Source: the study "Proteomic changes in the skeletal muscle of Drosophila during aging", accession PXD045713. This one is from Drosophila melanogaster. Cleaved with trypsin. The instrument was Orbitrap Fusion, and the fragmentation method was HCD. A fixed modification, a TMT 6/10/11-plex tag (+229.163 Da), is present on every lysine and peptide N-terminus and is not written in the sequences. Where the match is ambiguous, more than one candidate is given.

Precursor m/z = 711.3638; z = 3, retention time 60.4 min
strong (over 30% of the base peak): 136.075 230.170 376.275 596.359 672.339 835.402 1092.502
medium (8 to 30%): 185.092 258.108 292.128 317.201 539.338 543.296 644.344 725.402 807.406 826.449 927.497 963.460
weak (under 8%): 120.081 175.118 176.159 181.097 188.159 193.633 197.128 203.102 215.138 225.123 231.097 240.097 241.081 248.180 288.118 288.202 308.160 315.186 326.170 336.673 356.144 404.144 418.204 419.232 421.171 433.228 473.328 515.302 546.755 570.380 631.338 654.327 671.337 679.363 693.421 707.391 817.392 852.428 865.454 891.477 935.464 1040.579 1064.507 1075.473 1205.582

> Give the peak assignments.
376.28: y1+
539.34: y2+
596.36: y3+
725.40: y4+
826.45: y5+
927.50: y6+
1040.58: y7+
317.20: b1+
543.30: b3+
672.34: b4+
835.40: b5+
963.46: b6+
1092.50: b7+
1205.58: b8+
707.39: y4-H2O+
654.33: b4-H2O+
817.39: b5-H2O+
1075.47: b7-NH3+
515.30: a3+
644.34: a4+
807.41: a5+
935.46: a6+
1064.51: a7+
185.09: internal TT-H2O
197.13: internal LT-H2O
203.10: internal TT
215.14: internal LT
231.10: internal TE
240.10: internal QE-H2O
258.11: internal QE
288.12: internal TEG
292.13: internal YQ
356.14: internal PEE
421.17: internal EYQ
136.08: Imm-Y
230.17: cleaved tag

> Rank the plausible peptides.
1. SPEEYQELTTEGYK, confident, 99%